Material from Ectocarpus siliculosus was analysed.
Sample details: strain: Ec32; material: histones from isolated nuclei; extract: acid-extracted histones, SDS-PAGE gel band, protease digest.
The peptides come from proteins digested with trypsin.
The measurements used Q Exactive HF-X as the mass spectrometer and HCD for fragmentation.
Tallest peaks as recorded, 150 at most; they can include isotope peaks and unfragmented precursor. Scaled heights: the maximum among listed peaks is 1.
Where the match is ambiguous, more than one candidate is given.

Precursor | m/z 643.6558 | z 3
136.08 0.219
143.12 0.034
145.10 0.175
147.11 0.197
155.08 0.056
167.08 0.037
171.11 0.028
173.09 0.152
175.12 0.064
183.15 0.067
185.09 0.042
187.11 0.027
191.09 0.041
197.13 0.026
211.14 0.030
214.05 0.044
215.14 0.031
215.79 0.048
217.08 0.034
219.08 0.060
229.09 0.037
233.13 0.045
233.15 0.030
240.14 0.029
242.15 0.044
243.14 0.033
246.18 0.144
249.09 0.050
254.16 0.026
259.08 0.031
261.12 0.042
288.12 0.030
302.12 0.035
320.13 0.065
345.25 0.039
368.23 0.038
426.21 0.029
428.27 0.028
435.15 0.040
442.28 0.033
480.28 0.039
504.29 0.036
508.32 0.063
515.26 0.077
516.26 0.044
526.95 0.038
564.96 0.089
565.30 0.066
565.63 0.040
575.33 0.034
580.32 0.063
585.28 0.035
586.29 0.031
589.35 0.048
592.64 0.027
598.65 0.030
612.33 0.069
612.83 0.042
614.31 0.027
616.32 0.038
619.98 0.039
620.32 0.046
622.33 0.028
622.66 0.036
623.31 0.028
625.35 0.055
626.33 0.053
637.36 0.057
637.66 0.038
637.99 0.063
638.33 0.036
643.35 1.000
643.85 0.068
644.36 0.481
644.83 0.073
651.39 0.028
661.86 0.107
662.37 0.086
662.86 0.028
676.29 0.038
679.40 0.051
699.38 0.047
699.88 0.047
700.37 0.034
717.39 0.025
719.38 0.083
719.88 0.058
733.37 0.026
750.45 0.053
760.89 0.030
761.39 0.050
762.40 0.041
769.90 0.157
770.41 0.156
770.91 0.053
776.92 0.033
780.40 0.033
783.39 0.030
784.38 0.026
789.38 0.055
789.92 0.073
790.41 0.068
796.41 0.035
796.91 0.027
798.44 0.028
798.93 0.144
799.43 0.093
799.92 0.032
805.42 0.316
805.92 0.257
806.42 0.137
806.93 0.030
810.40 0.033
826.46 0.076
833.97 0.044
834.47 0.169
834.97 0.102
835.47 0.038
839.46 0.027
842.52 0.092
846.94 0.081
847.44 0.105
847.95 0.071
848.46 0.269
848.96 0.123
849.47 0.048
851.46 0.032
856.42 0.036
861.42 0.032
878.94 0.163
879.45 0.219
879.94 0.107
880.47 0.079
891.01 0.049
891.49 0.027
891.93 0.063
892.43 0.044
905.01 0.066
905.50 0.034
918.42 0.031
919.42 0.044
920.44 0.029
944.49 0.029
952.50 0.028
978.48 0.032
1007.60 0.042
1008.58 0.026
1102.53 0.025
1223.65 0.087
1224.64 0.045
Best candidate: ATM(+15.99)ATDVSEKELEYVVK
Estimated confidence: almost certain
Next best: none close
Modified residues: oxidation on M3
Elemental formula: C83H137N19O31S
Theoretical neutral mass: 1927.9449 Da
Error: +0.4 ppm
Share of listed intensity explained: 36%
Cleavages seen: 14 of 16
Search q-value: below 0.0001
Protein's organism: Ectocarpus siliculosus
Stretches of unproven order: S8-E9, K10-E11
Assigned peaks: 136.08 is immonium Y, 145.10 is a2, 147.11 is y1, 155.08 is b2-H2O, 173.09 is b2, 246.18 is y2, 288.12 is internal ATD, 302.12 is b3-H2O, 320.13 is b3, 345.25 is y3, 435.15 is internal M(+15.99)ATD, 504.29 is y8++, 508.32 is y4, 586.29 is y15+++, 612.33 is y10++, 619.98 is y16+++, 622.33 is precursor-CH4SO+++, 622.66 is precursor-CH4SO+++ 13C, 637.36 is y5, 637.66 is precursor-H2O+++, 637.99 is precursor-NH3+++, 661.86 is y11++, 662.37 is y11++ 13C, 719.38 is y12++, 719.88 is y12++ 13C, 750.45 is y6, 760.89 is y13-H2O++, 761.39 is y13-NH3++, 769.90 is y13++, 770.41 is y13++ 13C, 770.91 is y13++ 13C2, 796.41 is y14-H2O++, 796.91 is y14-H2O++ 13C, 805.42 is y14++, 805.92 is y14++ 13C, 806.42 is y14++ 13C2, 806.93 is y14++ 13C3, 846.94 is y15-CH4SO++, 847.44 is y15-CH4SO++ 13C, 878.94 is y15++, 891.93 is b16++, 892.43 is b16++ 13C, 1223.65 is y10, 1224.64 is y10 13C